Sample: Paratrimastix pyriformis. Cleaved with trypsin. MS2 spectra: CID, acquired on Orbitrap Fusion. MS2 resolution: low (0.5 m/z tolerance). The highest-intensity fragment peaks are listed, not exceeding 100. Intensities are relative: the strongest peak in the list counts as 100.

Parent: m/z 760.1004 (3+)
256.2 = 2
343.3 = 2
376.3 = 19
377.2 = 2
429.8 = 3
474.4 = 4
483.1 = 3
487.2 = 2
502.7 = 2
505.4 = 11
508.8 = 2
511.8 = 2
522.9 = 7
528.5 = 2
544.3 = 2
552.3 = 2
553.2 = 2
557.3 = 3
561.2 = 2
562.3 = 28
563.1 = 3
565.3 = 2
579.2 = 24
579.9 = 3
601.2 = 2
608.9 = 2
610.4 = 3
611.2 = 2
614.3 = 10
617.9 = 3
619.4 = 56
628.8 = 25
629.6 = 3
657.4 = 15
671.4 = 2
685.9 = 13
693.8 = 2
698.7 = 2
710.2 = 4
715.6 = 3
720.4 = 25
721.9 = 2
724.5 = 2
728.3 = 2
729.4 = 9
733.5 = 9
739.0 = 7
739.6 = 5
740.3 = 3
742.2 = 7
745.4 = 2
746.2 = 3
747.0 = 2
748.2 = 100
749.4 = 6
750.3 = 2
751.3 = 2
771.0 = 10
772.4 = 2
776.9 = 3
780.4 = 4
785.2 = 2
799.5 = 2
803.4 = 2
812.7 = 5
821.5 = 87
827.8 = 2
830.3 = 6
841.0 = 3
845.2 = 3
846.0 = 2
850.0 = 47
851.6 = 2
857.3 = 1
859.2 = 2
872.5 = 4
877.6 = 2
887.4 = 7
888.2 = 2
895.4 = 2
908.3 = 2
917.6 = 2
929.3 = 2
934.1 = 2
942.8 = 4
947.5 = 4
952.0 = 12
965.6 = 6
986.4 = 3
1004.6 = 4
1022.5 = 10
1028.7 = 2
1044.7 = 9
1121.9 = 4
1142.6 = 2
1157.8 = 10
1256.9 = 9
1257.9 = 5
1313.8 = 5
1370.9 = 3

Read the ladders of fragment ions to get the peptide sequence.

Precursor: m/z 760.1004; charge: 3+; neutral mass: 2277.279 Da.

y series read C-terminus first; origin at water plus a proton (19.018):
y1 376.3: +357.3 = K(+229.16)
y2 505.4: +129.1 = E
y3 562.3: +56.9 = G
y4 619.4: +57.1 = G
y5 720.4: +101.0 = T
y6 821.5: +101.1 = T
y8 965.6: +144.1 = perhaps G + S (order unknown)
y9 1022.5: +56.9 = G
Remaining mass between the last y ion and MH+: 1255.8 = an unassigned stretch

For the b series, read from the N-terminus and start from a proton (1.007):
b 614.3: +613.3 = an unassigned stretch
b 1044.7: +430.4 = an unassigned stretch
b 1157.8: +113.1 = L/I
b 1256.9: +99.1 = V
b 1313.8: +56.9 = G
b 1370.9: +57.1 = G

Given the precursor mass, the b ion at 1370.9 and the y ion at 821.5 break bonds that are 86.9 apart: S

Putting the steps together: (613.3 Da)(430.4 Da)LVGGSTTGGEK[TMT6plex]. This is not a full sequence. L is written for L/I.

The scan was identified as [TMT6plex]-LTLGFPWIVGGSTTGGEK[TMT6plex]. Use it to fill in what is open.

[TMT6plex]-LTLG accounts for the 613.3 gap (calc. 613.400).
FPW accounts for the 430.4 gap (calc. 430.200).
Its calculated mass is 2277.277 Da, and the precursor gives 2277.279.

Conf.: 99%
Annotation: 376.3 is y1, 377.2 is y1+i, 505.4 is y2, 562.3 is y3, 563.1 is y3+i, 614.3 is b4, 617.9 is y11^2, 619.4 is y4, 628.8 is b9^2, 657.4 is b10^2, 685.9 is b11^2, 720.4 is y5, 729.4 is b12^2, 733.5 is a5, 771.0 is b13-18^2, 821.5 is y6, 850.0 is b15-18^2, 952.0 is b17^2, 965.6 is y8, 1004.6 is y9-18, 1022.5 is y9, 1044.7 is b7, 1157.8 is b8, 1256.9 is b9, 1257.9 is b9+i, 1313.8 is b10, 1370.9 is b11